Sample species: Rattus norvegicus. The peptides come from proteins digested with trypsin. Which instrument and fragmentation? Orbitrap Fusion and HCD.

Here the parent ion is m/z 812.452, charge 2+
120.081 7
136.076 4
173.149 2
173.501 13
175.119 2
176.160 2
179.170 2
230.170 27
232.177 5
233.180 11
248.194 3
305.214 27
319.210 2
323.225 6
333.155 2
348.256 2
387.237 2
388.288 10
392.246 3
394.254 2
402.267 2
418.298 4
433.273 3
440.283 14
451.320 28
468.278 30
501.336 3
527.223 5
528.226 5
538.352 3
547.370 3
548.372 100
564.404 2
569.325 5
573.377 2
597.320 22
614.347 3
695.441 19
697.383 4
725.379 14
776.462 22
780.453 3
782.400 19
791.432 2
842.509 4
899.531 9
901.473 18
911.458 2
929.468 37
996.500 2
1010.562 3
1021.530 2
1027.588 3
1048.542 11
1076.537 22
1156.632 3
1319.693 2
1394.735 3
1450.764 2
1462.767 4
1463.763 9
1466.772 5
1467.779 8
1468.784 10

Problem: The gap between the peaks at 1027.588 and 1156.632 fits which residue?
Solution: It works out to 129.044, which fits glutamate (E) (residue mass 129.043).

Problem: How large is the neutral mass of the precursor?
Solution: By the relation M = (m/z − 1.00728) × 2, M is 1622.889 Da.

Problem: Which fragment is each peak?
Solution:
y1: 451.32
y2: 548.37
y3: 695.44
y4: 842.51
y5: 899.53
y6: 1027.59
y7: 1156.63
b1: 468.28
b2: 597.32
b3: 725.38
b4: 782.40
b5: 929.47
b6: 1076.54
y6-NH3: 1010.56
b5-H2O: 911.46
a1: 440.28
a2: 569.33
a3: 697.38
a5: 901.47
a6: 1048.54
QGF internal: 333.16
imm(F): 120.08
imm(Y): 136.08
intact tag: 305.21

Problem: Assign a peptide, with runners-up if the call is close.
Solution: (tmtpro)-YEQGFFPK(tmtpro) (0.99)

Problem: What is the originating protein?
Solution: DENN domain containing 5B (Dennd5b, A0A8I5ZYN4), residues 650 to 657; number of other genes with the same peptide: 1.

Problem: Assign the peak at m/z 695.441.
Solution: Peak m/z 695.441 -> y3: the last 3 residues (FPK), charge 1+.

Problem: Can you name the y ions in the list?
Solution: y1, y2, y3, y4, y5, y6 and y7.

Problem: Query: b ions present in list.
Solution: b1, b2, b3, b4, b5 and b6.